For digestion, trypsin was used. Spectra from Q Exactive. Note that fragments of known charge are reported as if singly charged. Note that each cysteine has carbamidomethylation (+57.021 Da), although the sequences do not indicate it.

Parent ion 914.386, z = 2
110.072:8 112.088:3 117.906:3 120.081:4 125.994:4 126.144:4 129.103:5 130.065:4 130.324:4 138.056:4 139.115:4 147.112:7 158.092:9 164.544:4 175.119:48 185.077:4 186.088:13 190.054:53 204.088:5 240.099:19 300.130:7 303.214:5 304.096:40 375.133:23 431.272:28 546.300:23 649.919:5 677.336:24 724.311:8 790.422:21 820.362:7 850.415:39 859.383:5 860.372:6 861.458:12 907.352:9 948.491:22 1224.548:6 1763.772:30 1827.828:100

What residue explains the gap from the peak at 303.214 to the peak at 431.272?
The difference is 128.058, which corresponds to glutamine (Q), residue mass 128.059.

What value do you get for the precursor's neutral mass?
Computed: 1826.757 Da. Method: (m/z − 1.00728) × 2.

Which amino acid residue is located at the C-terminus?
Residue: arginine (R).

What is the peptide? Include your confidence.
1. [Acetyl]-M[Oxidation]NANDEM[Oxidation]SALMDQKR [99%]

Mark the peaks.
mz,ion
112.088,immonium R-NH3
158.092,y1-NH3
175.119,y1
186.088,NA internal
190.054,b1
240.099,b2-CH4SO
300.130,NAN internal
303.214,y2
304.096,b2
375.133,b3
431.272,y3
546.300,y4
677.336,y5
790.422,y6
861.458,y7
948.491,y8

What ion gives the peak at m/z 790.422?
The signal at m/z 790.422 corresponds to y6, namely the last 6 residues (LMDQKR), charge 1+.

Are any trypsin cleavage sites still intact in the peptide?
Missed sites: 1, after K14.